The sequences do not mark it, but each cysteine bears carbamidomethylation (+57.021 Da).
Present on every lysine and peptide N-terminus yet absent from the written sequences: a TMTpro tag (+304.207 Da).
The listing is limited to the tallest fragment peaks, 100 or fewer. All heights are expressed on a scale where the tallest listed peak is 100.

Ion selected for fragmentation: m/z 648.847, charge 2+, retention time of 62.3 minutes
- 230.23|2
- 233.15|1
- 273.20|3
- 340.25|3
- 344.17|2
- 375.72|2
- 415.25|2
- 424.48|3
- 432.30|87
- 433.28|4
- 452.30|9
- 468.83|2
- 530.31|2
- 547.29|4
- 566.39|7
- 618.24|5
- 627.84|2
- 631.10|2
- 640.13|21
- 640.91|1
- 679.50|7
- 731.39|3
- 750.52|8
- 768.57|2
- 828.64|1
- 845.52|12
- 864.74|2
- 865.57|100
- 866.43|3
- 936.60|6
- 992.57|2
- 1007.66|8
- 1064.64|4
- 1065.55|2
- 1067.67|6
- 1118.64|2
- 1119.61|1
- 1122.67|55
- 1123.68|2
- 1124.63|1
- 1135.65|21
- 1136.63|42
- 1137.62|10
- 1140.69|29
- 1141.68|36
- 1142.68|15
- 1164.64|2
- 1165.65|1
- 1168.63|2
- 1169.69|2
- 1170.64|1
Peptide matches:
1) FNLADAADR | secure, 99%
Monoisotopic mass: 1295.6795 Da
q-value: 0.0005
Observed mass: 1295.679 Da
Order not shown by the fragments: none
Fragment annotation:
| m/z | ion |
|---|---|
| 273.20 | y2-NH3 |
| 415.25 | y4-NH3 |
| 424.48 | a1 |
| 432.30 | y4 |
| 433.28 | y4 13C |
| 452.30 | b1 |
| 547.29 | y5 |
| 566.39 | b2 |
| 618.24 | y6 |
| 640.13 | prec-H2O++ |
| 679.50 | b3 |
| 731.39 | y7 |
| 750.52 | b4 |
| 845.52 | y8 |
| 865.57 | b5 |
| 866.43 | b5 13C |
| 936.60 | b6 |
| 1007.66 | b7 |
| 1122.67 | b8 |
| 1123.68 | b8 13C |

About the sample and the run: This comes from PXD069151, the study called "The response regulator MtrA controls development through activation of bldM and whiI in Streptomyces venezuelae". Source organism: Streptomyces venezuelae. Conditions of this sample: strain: NRRL B-65442; material: mycelium from agar colonies; time: 5 days; mixed channels: wild type and mtrA deletion, each on MYM agar and R2YE agar; genome: NZ_CP018074.1. Peptides were produced with trypsin as the protease. Mass spectrometer: Orbitrap Eclipse. Fragmentation method: CID. Fragment masses are of low resolution, good to about 0.5 m/z.